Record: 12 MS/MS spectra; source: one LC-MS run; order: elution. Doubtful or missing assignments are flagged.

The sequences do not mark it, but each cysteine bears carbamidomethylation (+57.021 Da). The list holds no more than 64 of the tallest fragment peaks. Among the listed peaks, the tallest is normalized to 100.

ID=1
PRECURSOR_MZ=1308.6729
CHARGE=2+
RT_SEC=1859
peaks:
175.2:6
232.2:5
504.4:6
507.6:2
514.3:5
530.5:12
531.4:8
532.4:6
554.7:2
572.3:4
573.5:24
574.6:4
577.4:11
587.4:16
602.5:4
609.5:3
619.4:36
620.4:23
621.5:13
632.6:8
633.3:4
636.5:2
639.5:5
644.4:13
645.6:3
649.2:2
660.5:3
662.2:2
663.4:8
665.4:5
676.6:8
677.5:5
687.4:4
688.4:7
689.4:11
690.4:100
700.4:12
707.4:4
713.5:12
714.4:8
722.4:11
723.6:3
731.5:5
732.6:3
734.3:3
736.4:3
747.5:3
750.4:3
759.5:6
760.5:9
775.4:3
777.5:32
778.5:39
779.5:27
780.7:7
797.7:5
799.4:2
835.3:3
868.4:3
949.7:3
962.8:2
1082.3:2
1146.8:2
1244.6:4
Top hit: no peptide assigned

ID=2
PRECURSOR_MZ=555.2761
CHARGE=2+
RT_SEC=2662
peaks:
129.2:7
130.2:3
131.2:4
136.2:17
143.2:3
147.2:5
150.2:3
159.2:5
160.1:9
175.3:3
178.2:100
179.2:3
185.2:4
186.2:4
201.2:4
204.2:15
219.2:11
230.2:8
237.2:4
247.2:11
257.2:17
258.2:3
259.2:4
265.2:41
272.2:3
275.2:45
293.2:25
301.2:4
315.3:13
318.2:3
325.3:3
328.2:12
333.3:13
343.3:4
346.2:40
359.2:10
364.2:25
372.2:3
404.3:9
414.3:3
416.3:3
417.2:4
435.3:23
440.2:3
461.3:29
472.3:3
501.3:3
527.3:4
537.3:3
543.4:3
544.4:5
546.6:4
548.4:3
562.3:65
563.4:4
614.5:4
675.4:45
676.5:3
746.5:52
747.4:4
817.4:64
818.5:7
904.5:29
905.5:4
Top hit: not identified

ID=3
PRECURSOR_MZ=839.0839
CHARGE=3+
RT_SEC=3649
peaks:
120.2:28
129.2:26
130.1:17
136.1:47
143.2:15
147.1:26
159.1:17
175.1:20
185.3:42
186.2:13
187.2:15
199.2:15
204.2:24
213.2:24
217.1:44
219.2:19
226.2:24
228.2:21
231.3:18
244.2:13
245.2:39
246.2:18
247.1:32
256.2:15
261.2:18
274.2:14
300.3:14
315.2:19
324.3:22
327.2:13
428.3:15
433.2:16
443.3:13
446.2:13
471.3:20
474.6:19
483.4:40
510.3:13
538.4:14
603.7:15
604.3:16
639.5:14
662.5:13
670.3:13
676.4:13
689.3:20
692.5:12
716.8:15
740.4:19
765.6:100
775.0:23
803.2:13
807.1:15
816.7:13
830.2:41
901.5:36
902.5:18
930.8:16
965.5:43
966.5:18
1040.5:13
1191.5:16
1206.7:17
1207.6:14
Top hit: no reliable match

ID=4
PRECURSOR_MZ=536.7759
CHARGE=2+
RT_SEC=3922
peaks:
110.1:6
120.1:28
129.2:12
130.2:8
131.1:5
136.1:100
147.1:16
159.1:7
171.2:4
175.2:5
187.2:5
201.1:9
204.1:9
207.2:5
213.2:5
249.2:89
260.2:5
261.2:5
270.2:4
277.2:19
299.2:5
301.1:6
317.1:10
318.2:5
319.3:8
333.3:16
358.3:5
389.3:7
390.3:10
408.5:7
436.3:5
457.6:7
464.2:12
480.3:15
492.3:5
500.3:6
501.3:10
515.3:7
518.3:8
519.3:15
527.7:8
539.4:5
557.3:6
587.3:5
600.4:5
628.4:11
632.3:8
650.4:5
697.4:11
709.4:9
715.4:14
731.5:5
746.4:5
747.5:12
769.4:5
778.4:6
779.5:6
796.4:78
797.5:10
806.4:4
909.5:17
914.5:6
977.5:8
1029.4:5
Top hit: YLSTQFWK, probability 95%
Intensity explained: 44%
Marked peaks: 147.1: y(1), 333.3: y(2), 480.3: y(3), 709.4: y(5), 796.4: y(6), 909.5: y(7), 277.2: b(2), 129.2: y(1)-H2O, 778.4: y(6)-H2O, 260.2: b(2)-NH3, 249.2: a(2), 527.7: prec-H2O++, 120.1: immonium F, 159.1: immonium W, 797.5: y(6) 13C

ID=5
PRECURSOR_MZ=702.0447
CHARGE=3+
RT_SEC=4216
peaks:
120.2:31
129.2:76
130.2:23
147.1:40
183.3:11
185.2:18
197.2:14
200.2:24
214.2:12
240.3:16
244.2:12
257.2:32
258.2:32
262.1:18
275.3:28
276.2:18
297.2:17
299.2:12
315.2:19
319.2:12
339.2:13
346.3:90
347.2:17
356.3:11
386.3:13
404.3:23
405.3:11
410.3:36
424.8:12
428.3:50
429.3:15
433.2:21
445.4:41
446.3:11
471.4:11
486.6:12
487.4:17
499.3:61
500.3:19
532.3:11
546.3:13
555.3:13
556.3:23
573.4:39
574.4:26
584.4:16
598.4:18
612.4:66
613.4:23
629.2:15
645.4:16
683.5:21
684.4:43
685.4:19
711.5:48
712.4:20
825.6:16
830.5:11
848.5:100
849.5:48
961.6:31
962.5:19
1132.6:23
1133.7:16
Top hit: no reliable match

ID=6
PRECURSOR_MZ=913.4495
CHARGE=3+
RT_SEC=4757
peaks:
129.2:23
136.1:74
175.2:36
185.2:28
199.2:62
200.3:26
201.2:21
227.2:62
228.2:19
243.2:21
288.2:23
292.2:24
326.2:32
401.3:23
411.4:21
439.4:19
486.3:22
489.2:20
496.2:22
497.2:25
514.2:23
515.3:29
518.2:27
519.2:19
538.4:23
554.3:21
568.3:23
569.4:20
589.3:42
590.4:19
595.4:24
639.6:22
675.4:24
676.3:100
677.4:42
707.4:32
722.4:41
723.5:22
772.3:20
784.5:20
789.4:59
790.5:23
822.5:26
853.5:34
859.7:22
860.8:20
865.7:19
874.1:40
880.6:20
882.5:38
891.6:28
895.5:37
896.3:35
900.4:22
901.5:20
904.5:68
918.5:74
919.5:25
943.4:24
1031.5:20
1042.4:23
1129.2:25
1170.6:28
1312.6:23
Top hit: none found

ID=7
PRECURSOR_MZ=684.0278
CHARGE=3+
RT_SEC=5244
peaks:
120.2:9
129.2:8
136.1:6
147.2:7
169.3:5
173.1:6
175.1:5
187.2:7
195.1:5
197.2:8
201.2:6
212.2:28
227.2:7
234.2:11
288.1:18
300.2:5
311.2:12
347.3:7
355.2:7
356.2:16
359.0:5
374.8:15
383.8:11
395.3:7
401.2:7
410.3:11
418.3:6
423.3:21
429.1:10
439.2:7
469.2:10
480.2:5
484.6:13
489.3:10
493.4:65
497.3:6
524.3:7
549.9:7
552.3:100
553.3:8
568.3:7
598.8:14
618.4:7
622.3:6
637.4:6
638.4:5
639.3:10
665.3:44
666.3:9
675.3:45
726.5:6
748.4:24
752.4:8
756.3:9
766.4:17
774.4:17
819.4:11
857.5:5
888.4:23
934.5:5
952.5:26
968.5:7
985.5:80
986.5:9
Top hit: no peptide assigned

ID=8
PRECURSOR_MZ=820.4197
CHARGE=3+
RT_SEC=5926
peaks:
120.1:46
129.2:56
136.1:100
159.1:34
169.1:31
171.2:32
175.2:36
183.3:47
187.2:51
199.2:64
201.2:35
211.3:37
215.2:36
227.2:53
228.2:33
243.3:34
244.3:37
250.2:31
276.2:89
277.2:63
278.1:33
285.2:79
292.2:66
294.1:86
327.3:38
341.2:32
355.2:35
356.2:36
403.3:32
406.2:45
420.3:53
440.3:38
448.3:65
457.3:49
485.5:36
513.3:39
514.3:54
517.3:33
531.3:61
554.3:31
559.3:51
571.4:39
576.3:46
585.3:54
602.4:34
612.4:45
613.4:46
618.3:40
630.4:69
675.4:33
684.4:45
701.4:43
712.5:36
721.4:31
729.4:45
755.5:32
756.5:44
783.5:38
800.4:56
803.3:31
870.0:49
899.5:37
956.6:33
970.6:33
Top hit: no reliable match

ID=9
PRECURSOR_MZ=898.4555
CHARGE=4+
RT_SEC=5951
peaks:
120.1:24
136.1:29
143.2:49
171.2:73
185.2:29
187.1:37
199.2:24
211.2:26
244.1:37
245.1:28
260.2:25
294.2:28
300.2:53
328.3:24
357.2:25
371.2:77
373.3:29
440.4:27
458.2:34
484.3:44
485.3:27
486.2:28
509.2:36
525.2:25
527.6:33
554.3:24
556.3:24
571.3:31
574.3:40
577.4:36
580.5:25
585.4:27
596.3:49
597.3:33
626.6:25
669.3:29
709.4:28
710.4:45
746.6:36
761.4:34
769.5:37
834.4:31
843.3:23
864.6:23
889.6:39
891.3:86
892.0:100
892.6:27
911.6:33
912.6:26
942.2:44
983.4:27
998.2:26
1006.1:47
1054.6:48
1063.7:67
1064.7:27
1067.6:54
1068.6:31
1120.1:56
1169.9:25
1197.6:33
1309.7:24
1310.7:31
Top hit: AVEAINAGQEAVVVLDQTPFYAESGGQVGDKGELK via the M+1 peak, probability 90%
Intensity explained: 40%
Marked peaks: 260.2: y(2), 574.3: y(5), 746.6: y(7), 769.5: y(15)++, 891.3: y(17)++, 942.2: y(18)++, 1006.1: y(19)++, 1063.7: y(20)++, 1120.1: y(21)++, 1169.9: y(22)++, 171.2: b(2), 300.2: b(3), 371.2: b(4), 484.3: b(5), 669.3: b(7), 1054.6: b(11), 143.2: a(2), 709.4: b(8)-NH3 or y(20)+++, 120.1: immonium F, 136.1: immonium Y

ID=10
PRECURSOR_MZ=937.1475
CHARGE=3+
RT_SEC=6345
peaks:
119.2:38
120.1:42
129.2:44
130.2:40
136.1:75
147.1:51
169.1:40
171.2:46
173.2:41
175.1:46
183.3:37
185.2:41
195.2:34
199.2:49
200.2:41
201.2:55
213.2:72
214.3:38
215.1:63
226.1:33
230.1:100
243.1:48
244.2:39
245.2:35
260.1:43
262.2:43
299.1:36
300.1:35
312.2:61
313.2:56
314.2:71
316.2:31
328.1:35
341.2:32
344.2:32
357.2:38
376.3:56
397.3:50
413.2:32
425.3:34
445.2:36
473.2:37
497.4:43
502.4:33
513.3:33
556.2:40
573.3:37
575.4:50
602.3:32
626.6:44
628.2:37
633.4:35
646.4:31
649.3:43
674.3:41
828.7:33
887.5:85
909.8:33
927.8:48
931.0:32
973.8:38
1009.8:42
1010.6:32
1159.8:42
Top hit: no peptide assigned

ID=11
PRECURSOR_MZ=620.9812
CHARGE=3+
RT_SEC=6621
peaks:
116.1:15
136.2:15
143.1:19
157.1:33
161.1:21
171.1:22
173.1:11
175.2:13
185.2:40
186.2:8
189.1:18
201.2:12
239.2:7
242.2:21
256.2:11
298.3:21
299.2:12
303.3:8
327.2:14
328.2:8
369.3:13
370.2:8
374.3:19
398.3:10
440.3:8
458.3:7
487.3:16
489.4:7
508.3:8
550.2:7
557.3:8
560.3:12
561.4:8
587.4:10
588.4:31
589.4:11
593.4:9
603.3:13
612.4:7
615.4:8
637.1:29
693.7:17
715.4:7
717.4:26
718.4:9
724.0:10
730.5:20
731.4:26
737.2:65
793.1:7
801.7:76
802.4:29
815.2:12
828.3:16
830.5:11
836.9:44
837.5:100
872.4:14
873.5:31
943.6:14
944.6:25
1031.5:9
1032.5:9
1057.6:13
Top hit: unassigned

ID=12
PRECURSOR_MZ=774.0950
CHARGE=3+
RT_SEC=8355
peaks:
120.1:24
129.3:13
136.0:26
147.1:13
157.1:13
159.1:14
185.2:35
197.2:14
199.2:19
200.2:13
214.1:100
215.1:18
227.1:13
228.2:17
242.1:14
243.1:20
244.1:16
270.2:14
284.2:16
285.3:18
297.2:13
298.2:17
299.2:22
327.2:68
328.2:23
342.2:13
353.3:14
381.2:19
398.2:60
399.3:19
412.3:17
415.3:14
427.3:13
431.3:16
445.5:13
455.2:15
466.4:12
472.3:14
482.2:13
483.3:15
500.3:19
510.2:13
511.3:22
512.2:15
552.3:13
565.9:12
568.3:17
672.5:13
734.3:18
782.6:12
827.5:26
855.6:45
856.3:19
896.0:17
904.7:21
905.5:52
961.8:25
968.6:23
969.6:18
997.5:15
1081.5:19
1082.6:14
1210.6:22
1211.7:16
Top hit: no reliable match

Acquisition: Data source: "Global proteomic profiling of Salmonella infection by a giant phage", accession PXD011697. Recorded for this sample: organism: Salmonella enterica serovar Typhimurium; material: cells; medium: M9CA medium with glucose. Digestion enzyme: trypsin. Acquired on Orbitrap Fusion Lumos. Fragment m/z values are accurate only to about 0.5.